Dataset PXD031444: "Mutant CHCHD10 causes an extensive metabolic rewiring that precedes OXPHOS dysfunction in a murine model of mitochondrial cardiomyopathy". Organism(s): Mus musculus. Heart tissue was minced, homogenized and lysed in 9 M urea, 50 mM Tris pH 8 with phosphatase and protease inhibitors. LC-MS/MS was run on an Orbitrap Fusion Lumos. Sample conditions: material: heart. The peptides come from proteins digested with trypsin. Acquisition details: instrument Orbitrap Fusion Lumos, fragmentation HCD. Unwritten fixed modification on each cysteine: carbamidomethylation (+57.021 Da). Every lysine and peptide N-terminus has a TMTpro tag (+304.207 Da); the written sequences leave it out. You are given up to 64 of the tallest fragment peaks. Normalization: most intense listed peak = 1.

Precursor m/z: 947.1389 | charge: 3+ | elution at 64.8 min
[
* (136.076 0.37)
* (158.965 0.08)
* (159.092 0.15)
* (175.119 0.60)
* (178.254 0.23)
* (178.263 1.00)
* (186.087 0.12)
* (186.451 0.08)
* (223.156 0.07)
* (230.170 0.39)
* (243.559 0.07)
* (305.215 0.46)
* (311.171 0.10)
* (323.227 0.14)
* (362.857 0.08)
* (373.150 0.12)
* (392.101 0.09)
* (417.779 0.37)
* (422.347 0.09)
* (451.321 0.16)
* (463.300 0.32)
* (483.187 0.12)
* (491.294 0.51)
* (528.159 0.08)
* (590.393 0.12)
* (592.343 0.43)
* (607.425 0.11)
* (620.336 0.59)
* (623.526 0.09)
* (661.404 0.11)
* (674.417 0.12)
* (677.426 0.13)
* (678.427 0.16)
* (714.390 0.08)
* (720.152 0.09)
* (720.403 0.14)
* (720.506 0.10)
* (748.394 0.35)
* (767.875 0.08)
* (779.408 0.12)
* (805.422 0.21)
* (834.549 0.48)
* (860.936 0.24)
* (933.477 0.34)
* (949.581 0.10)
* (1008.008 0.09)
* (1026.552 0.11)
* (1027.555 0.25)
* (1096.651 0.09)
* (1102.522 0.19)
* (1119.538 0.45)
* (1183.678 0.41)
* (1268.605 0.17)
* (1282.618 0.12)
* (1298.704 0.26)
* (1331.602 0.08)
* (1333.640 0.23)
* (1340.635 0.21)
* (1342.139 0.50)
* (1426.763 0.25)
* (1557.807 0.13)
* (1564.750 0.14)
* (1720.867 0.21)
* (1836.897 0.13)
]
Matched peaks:
y1 175.119
y2 607.425
y3 720.506
y4 834.549
y4++ 417.779
y5 949.581
y6 1096.651
y7 1183.678
y7++ 592.343
y8 1298.704
y10 1426.763
y11 1557.807
y11++ 779.408
y12 1720.867
y12++ 860.936
b1 491.294
b2 620.336
b3 748.394
b4 805.422
b5 933.477
b7 1119.538
y2-NH3 590.393
b7-NH3 1102.522
a1 463.300
a3 720.403
int(QG) 186.087
imm. Y 136.076
imm. W 159.092
cleaved tag 305.215
Shortlist:
- WEQGQADYMGADSFDNIKR: 99%
Mods: only the fixed ones; Error: +2.0 ppm; Cleavages seen: 16 of 18; Taxon: Mus musculus; Precursor neutral mass: 2838.395 Da; Residues the ladder does not order: A6-D7, G10-A11